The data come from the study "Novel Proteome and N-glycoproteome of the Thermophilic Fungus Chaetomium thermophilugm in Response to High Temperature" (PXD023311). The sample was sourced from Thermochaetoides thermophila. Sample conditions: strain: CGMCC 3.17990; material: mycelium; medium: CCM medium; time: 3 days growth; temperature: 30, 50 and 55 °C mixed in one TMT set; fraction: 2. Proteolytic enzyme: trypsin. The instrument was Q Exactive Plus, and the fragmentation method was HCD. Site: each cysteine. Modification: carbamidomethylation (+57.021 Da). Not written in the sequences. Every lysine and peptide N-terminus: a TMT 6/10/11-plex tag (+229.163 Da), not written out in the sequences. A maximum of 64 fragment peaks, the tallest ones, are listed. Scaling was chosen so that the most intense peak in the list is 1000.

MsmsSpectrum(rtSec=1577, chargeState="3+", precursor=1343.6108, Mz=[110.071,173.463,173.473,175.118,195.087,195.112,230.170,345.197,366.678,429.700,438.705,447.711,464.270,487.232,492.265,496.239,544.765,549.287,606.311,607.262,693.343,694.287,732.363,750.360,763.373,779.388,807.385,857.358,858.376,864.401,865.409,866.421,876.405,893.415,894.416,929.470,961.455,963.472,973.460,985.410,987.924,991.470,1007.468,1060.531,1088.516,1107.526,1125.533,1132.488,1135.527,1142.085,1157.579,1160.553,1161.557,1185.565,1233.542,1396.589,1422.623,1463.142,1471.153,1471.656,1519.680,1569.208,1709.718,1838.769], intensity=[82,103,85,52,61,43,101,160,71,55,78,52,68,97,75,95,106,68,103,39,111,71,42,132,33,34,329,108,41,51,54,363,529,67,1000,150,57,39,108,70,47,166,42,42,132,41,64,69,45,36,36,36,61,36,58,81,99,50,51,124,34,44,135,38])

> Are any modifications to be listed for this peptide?
No modifications to list.

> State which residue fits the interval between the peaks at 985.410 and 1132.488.
Gap: 147.078 | Match: phenylalanine (F) | Residue mass: 147.068

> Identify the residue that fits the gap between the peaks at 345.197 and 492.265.
Measured gap 147.068 versus residue mass 147.068: a match to phenylalanine (F).

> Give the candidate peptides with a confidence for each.
DFGGSGGSPPPPPSGAQQFGHGAPSEYTFQYSNCTGR
Certainty: 0.99

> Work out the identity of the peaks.
175.118 y1+; 607.262 y5+; 694.287 y6+; 857.358 y7+; 985.410 y8+; 1132.488 y9+; 1233.542 y10+; 1396.589 y11+; 1709.718 y14+; 987.924 y17++; 1422.623 y26++; 1471.153 y27++; 1519.680 y28++; 345.197 b1+; 492.265 b2+; 549.287 b3+; 606.311 b4+; 693.343 b5+; 750.360 b6+; 807.385 b7+; 894.416 b8+; 991.470 b9+; 1088.516 b10+; 1185.565 b11+; 1160.553 b23++; 876.405 b8-H2O+; 973.460 b9-H2O+; 464.270 a2+; 779.388 a7+; 866.421 a8+; 963.472 a9+; 1060.531 a10+; 1157.579 a11+; 195.087 GH internal; 195.112 PP internal; 110.071 imm(H); 230.170 whole tag; 1471.656 y27++ isotope

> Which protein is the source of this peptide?
Peptidase C14 caspase domain-containing protein (CTHT_0074520, G0SI51, Chaetomium thermophilum), residues 79 to 115.

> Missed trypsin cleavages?
None were missed.

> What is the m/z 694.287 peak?
What appears at m/z 694.287 is y6+, namely the last 6 residues (SNCTGR), charge 1+.